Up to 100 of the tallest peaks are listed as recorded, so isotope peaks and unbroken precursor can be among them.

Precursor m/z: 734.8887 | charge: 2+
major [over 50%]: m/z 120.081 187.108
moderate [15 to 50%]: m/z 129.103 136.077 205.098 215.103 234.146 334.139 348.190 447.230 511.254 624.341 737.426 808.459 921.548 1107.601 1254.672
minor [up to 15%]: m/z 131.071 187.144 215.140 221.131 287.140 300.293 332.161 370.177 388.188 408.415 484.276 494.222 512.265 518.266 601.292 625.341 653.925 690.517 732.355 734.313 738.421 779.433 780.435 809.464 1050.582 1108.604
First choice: DVFGELALLYNSK (confident, 99%)
PTMs: none; Molecular formula: C68H105N15O21; Explained intensity: 76%; From protein: cAMP-dependent protein kinase regulatory subunit (PF3D7_1223100, Q7KQK0); Position in protein: 255-267; Observed mass: 1467.763 Da
Peak labels: a(2) at 187.108 | Imm-F at 120.081 | y(4) at 511.254 | b(2) at 215.103 | y(7) at 808.459 | int. FGE at 334.139 | y(3) at 348.190 | y(6) at 737.426 | y(10) at 1107.601 | y(8) at 921.548 | y(5) at 624.341 | y(1)-H2O at 129.103 | int. FG at 205.098 | y(2) at 234.146 | Imm-Y at 136.077 | y(11) at 1254.672 | y(9) at 1050.582 | y(7) 13C at 809.464 | b(7) at 732.355 | y(4)-NH3 at 494.222 | y(5) 13C at 625.341 | y(10) 13C at 1108.604

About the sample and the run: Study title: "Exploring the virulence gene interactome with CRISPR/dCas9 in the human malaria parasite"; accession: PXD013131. Sample source (organism): Plasmodium falciparum 3D7. Conditions of this sample: strain: 3D7. The digest was prepared with trypsin. MS2 spectra: HCD, acquired on Q Exactive HF-X.